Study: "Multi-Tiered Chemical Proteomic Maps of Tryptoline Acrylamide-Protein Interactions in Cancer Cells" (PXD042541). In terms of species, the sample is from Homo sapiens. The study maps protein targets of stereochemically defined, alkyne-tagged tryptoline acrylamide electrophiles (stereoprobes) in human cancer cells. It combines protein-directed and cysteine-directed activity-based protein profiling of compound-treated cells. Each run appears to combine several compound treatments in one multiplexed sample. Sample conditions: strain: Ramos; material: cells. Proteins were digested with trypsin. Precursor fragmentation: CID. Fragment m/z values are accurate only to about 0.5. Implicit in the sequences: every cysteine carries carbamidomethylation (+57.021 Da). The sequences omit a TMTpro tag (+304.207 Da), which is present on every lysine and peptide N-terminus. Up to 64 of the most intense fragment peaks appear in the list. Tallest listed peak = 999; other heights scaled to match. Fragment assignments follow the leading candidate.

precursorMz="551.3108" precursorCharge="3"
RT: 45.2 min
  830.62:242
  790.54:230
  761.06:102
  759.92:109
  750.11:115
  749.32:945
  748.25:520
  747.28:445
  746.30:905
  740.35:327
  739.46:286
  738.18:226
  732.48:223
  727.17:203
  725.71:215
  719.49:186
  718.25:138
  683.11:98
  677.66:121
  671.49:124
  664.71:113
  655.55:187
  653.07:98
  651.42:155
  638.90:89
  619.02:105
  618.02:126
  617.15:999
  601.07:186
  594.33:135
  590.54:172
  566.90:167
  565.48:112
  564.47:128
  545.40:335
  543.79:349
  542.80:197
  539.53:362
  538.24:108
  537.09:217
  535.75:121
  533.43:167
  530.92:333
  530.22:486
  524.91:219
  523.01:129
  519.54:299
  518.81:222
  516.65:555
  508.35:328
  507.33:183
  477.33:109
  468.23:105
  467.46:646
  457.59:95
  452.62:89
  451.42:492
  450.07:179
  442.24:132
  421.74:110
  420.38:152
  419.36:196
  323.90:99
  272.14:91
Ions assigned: {"617.15": "y11++ or b9++", "749.32": "y6", "467.46": "y8++", "539.53": "b8++", "545.40": "parent-H2O+++", "739.46": "b11++", "790.54": "b5", "419.36": "y3", "719.49": "b4", "477.33": "b2"}
Proposed peptide: DGIEALSSRPFR (high, 99%)
Mods: only the fixed ones
Elemental formula: C66[13C]7H119N19[15N]2O22
Error: +5.5 ppm
Share of listed intensity explained: 27%
Bonds covered: 7 of 11
Source protein: Ubiquitin carboxyl-terminal hydrolase 24 (USP24, Q9UPU5)
Position in protein: 1263-1274
Taxon: Homo sapiens
Neutral mass: 1650.911 Da